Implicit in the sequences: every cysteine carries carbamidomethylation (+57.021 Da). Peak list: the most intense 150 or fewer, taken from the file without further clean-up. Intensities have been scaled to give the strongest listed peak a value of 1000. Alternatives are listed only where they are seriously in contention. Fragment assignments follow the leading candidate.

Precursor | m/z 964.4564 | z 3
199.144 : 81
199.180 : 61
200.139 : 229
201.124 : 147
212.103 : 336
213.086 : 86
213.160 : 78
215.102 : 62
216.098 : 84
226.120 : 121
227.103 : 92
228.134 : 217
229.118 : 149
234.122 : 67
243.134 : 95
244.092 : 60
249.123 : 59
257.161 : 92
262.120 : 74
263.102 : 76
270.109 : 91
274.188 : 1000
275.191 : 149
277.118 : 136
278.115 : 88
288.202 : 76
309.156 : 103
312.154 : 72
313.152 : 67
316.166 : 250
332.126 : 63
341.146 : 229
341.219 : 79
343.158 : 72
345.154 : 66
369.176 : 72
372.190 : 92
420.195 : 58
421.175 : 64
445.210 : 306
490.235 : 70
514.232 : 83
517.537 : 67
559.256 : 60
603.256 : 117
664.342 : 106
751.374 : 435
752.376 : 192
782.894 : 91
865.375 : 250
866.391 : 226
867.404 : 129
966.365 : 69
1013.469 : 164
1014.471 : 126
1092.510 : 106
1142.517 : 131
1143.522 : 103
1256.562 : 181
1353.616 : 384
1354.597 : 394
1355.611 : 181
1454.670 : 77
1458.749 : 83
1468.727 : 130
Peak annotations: b2 = 199.14 | y2-NH3 = 257.16 | y2 = 274.19 | y2 iso1 = 275.19 | int TPN = 313.15 | int PAF = 316.17 | int PNE = 341.15 | y3-NH3 = 372.19 | int SAFD = 421.18 | int PAFE = 445.21 | y5 = 664.34 | y6 = 751.37 | y6 iso1 = 752.38 | y7 = 866.39 | y8 = 1013.47 | y8 iso1 = 1014.47 | y9 = 1142.52 | y9 iso1 = 1143.52 | y10 = 1256.56 | y11 = 1353.62 | y12 = 1454.67
Proposed sequence: VVPAFESAFDLNFTPNEFDSFQDVR
Probability: 0.90
Molecular formula: C133H187N31O42
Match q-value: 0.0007
Precursor neutral mass: 2890.347 Da
Residues whose order the peaks leave open: P3-F13, F21-D23, V24-R25

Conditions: Protease used: trypsin. Frag. method: HCD.